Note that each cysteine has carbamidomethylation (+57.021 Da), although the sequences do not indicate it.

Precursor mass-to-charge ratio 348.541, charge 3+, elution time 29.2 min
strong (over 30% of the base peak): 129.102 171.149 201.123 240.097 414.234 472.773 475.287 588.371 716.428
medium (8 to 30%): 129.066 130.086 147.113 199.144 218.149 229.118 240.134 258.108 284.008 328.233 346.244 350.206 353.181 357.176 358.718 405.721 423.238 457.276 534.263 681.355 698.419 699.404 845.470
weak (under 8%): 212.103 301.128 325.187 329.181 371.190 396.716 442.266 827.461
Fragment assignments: 129.102 y1-18 | 130.086 y1-17 | 147.113 y1 | 171.149 a2 | 199.144 b2 | 201.123 y2-17 | 218.149 y2 | 229.118 internal VE | 240.097 internal EQ-18 | 258.108 internal EQ | 328.233 y3-18 | 329.181 internal EKA | 346.244 y3 | 350.206 y6-17^2 | 353.181 internal EQL-18 | 357.176 internal VEQ | 358.718 y6^2 | 371.190 internal EQL | 414.234 y7-18^2 | 423.238 y7^2 | 442.266 internal LEKA | 457.276 y4-18 | 472.773 y8^2 | 475.287 y4 | 588.371 y5 | 698.419 y6-18 | 699.404 y6-17 | 716.428 y6 | 827.461 y7-18 | 845.470 y7
Match: VVEQLEKAK (near certain)
Elemental formula: C46H82N12O15; Calculated monoisotopic mass: 1042.6023 Da; Matched intensity: 88%; Protein: Dipeptidyl peptidase 3 (DPP3, Q9NY33); Organism: Homo sapiens; Stretches of unproven order: none

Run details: The specimen is from Homo sapiens. Proteins were subjected to digestion with trypsin. Ions fragmented via HCD.